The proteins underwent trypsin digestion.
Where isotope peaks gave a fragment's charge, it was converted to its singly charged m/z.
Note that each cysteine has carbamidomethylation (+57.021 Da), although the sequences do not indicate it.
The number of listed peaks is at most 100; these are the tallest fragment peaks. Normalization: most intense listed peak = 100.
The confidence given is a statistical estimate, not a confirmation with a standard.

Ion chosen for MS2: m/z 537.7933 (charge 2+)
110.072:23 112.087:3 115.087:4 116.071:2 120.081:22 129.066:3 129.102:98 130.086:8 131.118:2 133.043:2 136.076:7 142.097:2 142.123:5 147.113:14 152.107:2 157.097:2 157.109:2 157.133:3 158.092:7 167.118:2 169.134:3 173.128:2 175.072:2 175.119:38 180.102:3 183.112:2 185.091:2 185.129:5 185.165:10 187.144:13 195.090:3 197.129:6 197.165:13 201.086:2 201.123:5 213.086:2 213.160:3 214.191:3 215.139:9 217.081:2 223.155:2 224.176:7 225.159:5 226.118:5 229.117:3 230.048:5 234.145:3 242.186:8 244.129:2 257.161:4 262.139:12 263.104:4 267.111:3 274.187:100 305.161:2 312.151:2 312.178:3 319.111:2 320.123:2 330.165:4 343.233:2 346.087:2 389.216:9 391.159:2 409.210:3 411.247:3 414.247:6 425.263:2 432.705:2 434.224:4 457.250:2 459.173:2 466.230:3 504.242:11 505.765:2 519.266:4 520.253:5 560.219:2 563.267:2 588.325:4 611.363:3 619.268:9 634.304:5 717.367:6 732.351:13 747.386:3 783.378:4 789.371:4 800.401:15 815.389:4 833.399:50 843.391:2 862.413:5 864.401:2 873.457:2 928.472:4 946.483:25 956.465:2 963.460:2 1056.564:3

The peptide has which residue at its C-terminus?
R, arginine.

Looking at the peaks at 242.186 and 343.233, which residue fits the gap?
The distance between the peaks is 101.047, which fits the residue mass of threonine (T), 101.048.

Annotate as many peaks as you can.
175.119 y1, 274.187 y2, 389.216 y3, 504.242 y4, 619.268 y5, 732.351 y6, 833.399 y7, 946.483 y8, 242.186 b2, 343.233 b3, 157.109 y1-18, 158.092 y1-17, 257.161 y2-17, 815.389 y7-18, 928.472 y8-18, 224.176 b2-18, 225.159 b2-17, 214.191 a2, 187.144 LT-28 internal, 197.129 LT-18 internal, 201.123 LD-28 internal, 215.139 LT internal, 229.117 LD internal, 330.165 TLD internal, 346.087 DDD internal, 459.173 LDDD internal, 112.087 imm R-17

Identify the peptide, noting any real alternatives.
KLTLDDDVR [99%]

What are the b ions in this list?
b2 and b3.

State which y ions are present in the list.
y1, y2, y3, y4, y5, y6, y7 and y8.

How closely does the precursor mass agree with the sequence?
The deviation from the calculated m/z of 537.7931 is +0.3 ppm.